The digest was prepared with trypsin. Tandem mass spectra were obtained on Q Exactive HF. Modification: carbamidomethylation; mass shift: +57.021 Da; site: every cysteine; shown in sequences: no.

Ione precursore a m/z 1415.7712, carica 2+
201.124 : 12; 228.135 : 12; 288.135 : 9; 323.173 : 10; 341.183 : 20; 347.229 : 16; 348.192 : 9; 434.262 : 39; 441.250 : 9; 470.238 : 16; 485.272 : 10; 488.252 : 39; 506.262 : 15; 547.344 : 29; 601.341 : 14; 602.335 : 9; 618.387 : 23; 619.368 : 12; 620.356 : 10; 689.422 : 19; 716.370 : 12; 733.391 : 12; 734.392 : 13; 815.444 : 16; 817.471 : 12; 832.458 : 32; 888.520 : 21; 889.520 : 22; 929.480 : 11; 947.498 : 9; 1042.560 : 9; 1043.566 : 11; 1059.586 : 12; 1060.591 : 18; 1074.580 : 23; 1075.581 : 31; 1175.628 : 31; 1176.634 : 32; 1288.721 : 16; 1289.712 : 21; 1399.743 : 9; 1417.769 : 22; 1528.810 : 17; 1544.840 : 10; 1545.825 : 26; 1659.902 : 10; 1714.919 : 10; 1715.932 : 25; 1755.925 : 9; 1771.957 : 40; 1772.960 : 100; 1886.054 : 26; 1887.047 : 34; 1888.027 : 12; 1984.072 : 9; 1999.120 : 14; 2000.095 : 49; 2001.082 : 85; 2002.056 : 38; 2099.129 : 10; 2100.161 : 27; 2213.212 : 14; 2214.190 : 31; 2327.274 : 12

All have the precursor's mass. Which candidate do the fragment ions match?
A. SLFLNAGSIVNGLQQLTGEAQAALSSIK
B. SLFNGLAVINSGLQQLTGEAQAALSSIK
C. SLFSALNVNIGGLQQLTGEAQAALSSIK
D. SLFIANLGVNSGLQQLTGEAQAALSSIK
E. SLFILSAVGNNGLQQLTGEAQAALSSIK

C.

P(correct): 0.99
Assignments:
- 201.124: b2
- 228.135: internal IGG
- 347.229: y3
- 348.192: b3
- 434.262: y4
- 441.250: internal LNVN
- 488.252: b5-H2O
- 506.262: b5
- 547.344: y5
- 601.341: b6-H2O
- 618.387: y6
- 689.422: y7
- 716.370: b7-NH3
- 733.391: b7
- 817.471: y8
- 832.458: b8
- 888.520: y9
- 889.520: y9 M+1
- 929.480: b9-NH3
- 1042.560: b10-NH3
- 1043.566: b10-NH3 M+1
- 1059.586: b10
- 1074.580: y11
- 1175.628: y12
- 1176.634: y12 M+1
- 1288.721: y13
- 1399.743: y14-NH3
- 1544.840: y15
- 1714.919: y17
- 1771.957: y18